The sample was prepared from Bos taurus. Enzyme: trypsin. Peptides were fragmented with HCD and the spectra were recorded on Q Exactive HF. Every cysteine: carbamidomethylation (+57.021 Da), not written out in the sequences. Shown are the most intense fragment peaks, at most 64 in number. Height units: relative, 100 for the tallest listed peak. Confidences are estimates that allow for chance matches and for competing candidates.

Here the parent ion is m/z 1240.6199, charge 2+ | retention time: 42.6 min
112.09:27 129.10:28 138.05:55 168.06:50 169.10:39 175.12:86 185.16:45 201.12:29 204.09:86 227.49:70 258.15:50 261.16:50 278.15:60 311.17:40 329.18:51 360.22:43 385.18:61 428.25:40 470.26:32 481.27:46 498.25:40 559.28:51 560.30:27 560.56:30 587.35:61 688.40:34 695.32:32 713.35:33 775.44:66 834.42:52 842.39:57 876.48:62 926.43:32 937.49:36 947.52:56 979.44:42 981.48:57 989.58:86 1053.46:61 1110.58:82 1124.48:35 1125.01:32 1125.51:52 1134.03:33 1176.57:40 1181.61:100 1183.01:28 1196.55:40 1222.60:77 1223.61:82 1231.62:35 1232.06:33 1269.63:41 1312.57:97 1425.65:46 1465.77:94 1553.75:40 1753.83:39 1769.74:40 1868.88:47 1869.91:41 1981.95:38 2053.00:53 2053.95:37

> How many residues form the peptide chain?
Its length is 25 residues.

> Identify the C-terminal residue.
Lysine, symbol K.

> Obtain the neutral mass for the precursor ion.
2479.225 Da. Working: subtract the proton mass 1.00728 from the m/z, then multiply by 2.

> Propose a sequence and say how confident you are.
TVGAVALDCQGNLAYATSTGGIVNK (almost certain, 99%)

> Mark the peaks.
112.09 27 ?
129.10 28 y1-H2O
138.05 55 ?
168.06 50 ?
169.10 39 ?
175.12 86 ?
185.16 45 ?
201.12 29 b2
204.09 86 ?
227.49 70 ?
258.15 50 b3
261.16 50 y2
278.15 60 ?
311.17 40 b4-H2O
329.18 51 b4
360.22 43 y3
385.18 61 ?
428.25 40 b5
470.26 32 ?
481.27 46 b6-H2O
498.25 40 ?
559.28 51 ?
560.30 27 ?
560.56 30 ?
587.35 61 y6
688.40 34 y7
695.32 32 ?
713.35 33 ?
775.44 66 y8
834.42 52 ?
842.39 57 ?
876.48 62 y9
926.43 32 y18-NH3^2+
937.49 36 ?
947.52 56 y10
979.44 42 ?
981.48 57 ?
989.58 86 ?
1053.46 61 ?
1110.58 82 y11
1124.48 35 ?
1125.01 32 ?
1125.51 52 ?
1134.03 33 ?
1176.57 40 ?
1181.61 100 y12
1183.01 28 ?
1196.55 40 ?
1222.60 77 ?
1223.61 82 ?
1231.62 35 parent-H2O^2+
1232.06 33 ?
1269.63 41 ?
1312.57 97 ?
1425.65 46 ?
1465.77 94 y15
1553.75 40 ?
1753.83 39 y17
1769.74 40 ?
1868.88 47 y18
1869.91 41 ?
1981.95 38 y19
2053.00 53 y20
2053.95 37 ?